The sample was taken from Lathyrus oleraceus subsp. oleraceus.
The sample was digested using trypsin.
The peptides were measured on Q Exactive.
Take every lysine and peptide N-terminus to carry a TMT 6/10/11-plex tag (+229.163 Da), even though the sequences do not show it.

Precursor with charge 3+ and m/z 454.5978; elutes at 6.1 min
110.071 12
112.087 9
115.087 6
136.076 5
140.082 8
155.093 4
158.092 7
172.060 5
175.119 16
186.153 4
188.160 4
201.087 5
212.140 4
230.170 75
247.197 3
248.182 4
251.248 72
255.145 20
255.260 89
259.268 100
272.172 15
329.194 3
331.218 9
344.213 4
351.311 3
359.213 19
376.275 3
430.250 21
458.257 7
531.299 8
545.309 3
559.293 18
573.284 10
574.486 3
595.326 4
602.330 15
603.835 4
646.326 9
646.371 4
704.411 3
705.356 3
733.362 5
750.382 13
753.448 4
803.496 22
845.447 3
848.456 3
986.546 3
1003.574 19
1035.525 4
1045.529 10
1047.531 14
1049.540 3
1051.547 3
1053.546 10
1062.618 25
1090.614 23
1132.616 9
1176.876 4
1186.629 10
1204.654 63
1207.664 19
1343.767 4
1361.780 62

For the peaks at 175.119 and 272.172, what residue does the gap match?
The distance between the peaks is 97.053, which fits the residue mass of proline (P), 97.053.

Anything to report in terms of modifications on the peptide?
No, there is none to report.

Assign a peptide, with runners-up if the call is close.
EAESSKPR
Assignment confidence: firm, 99%
Other contenders: -

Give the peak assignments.
175.119 -> y1 +R, 272.172 -> y2 +P, 803.496 -> y5 +SSK, 1003.574 -> y7 +AE, 359.213 -> b1 +E, 430.250 -> b2 +A, 559.293 -> b3 +E, 646.326 -> b4 +S, 733.362 -> b5 +S, 1090.614 -> b6 +K, 158.092 -> y1-NH3, 255.145 -> y2-NH3, 458.257 -> y6-NH3 2+, 986.546 -> y7-NH3, 331.218 -> a1, 531.299 -> a3, 1062.618 -> a6, 1361.780 -> precursor, 112.087 -> imm. R-NH3, 230.170 -> tag ion

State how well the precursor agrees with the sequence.
The expected m/z is 454.5978, making the error 0.0 ppm.

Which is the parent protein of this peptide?
Coiled-coil domain-containing protein (KIW84_050018, A0A9D5ABG0, Pisum sativum), residues 40 to 47.